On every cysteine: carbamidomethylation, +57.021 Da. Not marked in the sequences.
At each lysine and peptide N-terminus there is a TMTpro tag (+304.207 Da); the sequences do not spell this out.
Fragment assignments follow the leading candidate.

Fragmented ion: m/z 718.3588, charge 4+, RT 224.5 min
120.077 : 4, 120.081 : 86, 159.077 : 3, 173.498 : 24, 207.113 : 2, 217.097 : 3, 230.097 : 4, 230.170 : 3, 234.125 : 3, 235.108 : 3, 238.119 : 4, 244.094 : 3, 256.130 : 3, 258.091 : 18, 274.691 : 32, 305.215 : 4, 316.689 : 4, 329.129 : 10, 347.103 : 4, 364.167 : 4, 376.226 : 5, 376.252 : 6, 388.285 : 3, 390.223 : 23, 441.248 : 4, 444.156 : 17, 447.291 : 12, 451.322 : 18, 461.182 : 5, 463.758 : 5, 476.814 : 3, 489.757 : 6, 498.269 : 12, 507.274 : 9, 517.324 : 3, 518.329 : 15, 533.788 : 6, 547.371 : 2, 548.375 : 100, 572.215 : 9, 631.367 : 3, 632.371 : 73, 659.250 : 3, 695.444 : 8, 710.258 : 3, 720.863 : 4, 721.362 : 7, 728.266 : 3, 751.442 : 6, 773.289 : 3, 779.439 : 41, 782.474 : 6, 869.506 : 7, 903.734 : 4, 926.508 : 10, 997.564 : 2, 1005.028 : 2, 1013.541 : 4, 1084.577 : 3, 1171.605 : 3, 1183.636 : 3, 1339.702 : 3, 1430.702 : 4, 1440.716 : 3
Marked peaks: 451.322 (y1), 548.375 (y2), 274.691 (y2^2), 695.444 (y3), 782.474 (y4), 869.506 (y5), 997.564 (y6), 1183.636 (y8), 1440.716 (y10), 720.863 (y10^2), 376.252 (b1), 447.291 (b2), 518.329 (b3), 632.371 (b4), 779.439 (b5), 926.508 (b6), 1013.541 (b7), 1084.577 (b8), 1171.605 (b9), 1430.702 (b11), 751.442 (a5), 159.077 (internal SA), 207.113 (internal FS-CO), 217.097 (internal FS-H2O), 230.097 (internal PC-CO), 235.108 (internal FS), 244.094 (internal DQ), 258.091 (internal PC), 329.129 (internal PCA), 347.103 (internal CAD), 444.156 (internal PCAD), 572.215 (internal PCADQ), 659.250 (internal PCADQS), 120.081 (F immonium), 305.215 (cleaved tag), 721.362 (y10^2+i)
Likeliest peptide: AAANFFSASCVPCADQSSFPK
Probability: 99%
Other candidates: none close
Elemental formula: C114[13C]14H194N28[15N]4O38S2
Error: +1.3 ppm
Explained intensity: 78%
Backbone bonds with an ion: 17 of 20
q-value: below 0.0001
Source protein: Serotransferrin (TF, Q29443)
Residues: 167-187

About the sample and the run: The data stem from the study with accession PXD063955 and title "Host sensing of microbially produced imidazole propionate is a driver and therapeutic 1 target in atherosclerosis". Biological source: Mus musculus. Cells lysed in 2% SDS/TCEP buffer with protease and phosphatase inhibitors, boiled, clarified; protein digested and analysed by LC-MS/MS on an Orbitrap Fusion, likely isobaric-labelled multiplexes with peptide fractions. Peptides were produced with trypsin as the protease. The instrument was Orbitrap Fusion, and the fragmentation method was HCD.